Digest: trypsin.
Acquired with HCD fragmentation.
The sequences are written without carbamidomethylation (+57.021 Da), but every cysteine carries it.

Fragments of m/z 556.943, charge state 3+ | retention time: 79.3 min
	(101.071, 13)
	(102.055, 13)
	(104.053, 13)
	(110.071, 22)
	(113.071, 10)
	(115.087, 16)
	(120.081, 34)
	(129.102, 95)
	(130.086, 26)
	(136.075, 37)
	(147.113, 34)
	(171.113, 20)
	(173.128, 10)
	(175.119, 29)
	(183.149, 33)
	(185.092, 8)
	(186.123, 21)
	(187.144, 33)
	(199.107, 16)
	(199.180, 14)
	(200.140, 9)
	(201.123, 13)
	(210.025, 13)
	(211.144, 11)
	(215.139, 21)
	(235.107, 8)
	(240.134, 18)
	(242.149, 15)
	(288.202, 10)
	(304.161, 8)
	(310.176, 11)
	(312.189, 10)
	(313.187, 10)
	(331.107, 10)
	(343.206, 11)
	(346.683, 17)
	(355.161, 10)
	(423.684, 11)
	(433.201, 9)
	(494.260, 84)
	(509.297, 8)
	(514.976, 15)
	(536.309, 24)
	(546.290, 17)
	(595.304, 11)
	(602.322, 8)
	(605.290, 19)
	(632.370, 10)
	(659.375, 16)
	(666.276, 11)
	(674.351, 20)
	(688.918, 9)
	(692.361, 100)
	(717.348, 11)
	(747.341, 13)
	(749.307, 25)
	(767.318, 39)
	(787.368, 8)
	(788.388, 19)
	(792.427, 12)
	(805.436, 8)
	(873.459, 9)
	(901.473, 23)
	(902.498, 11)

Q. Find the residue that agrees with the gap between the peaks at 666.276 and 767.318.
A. Peak-to-peak difference 101.042; matches threonine (T), residue mass 101.048.

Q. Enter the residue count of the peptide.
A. 15 amino acid residues.

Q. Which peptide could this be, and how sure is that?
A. {"GKYSDDTPLPTPSYK": "99%"}

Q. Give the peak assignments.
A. y1-H2O = 129.102 | y1-NH3 = 130.086 | immonium Y = 136.075 | y1 = 147.113 | b2 = 186.123 | y3²⁺ = 199.107 | y2 = 310.176 | internal TPL = 312.189 | y6²⁺ = 346.683 | b8-H2O²⁺ = 423.684 | y4 = 494.260 | y5 = 595.304 | b6 = 666.276 | y6-H2O = 674.351 | y6 = 692.361 | b7-H2O = 749.307 | b7 = 767.318 | y7 = 805.436 | y8 = 902.498

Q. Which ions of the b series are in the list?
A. b2, b6 and b7.